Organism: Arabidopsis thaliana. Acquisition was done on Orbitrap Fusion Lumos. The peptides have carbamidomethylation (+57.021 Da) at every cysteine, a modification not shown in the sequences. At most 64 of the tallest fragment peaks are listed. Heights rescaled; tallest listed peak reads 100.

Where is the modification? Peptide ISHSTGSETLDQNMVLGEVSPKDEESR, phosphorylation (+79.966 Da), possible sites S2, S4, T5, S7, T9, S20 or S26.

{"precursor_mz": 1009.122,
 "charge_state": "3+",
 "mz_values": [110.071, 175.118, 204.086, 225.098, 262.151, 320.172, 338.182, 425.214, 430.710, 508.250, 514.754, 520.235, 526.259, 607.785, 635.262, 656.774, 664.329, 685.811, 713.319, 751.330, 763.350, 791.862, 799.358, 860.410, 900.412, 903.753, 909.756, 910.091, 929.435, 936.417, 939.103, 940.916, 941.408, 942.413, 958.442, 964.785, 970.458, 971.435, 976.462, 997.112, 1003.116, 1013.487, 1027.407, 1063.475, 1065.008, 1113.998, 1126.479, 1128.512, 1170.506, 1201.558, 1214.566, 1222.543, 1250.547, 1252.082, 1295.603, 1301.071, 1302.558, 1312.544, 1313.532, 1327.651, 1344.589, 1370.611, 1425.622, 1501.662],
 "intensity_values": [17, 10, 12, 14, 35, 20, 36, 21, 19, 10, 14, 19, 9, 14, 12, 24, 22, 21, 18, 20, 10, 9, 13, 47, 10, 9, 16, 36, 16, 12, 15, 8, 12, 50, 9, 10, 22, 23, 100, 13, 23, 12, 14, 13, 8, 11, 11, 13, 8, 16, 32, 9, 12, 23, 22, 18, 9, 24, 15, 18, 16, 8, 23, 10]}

The modified site is S20, giving ISHSTGSETLDQNMVLGEVS[+79.9663]PKDEESR. Evidence: y2 at 262.151, y7++ at 430.710 and y7 at 860.410. Fits S20. Does not fit S26. There is a fit between y11++ at 656.774, y11 at 1312.544 and y12 at 1425.622 and S20, and none between y11++ at 656.774, y11 at 1312.544 and y12 at 1425.622 and T9. Supporting ion data: y11++ at 656.774, y11 at 1312.544 and y12 at 1425.622. Fit: S20, not S7.

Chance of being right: 99%
Assigned peaks:
mz,ion
110.071,imm(H)
175.118,y1
225.098,int SH
262.151,y2
320.172,b3-H2O
338.182,b3
425.214,b4
430.710,y7++
508.250,b5-H2O
514.754,y9-H3PO4++
520.235,y4
526.259,b5
607.785,y11-H3PO4++
635.262,y5
656.774,y11++
664.329,y12-H3PO4++
685.811,b13++
713.319,y12++
751.330,b14++
763.350,y6
791.862,b15-H2O++
799.358,b8
860.410,y7
900.412,b9
929.435,y8-H3PO4
940.916,y16-NH3++
941.408,y16-NH3++ iso1
942.413,y25+++
971.435,y26+++
976.462,p-H3PO4+++
1003.116,p-H2O+++
1013.487,b10
1027.407,y8
1063.475,y18++
1065.008,y19-H3PO4++
1113.998,y19++
1126.479,y9
1128.512,b11
1201.558,y22-H3PO4++
1214.566,y11-H3PO4
1250.547,y22++
1252.082,y23-H3PO4++
1295.603,y24-H3PO4++
1301.071,y23++
1312.544,y11
1313.532,y11 iso1
1327.651,y12-H3PO4
1344.589,y24++
1370.611,b13
1425.622,y12
1501.662,b14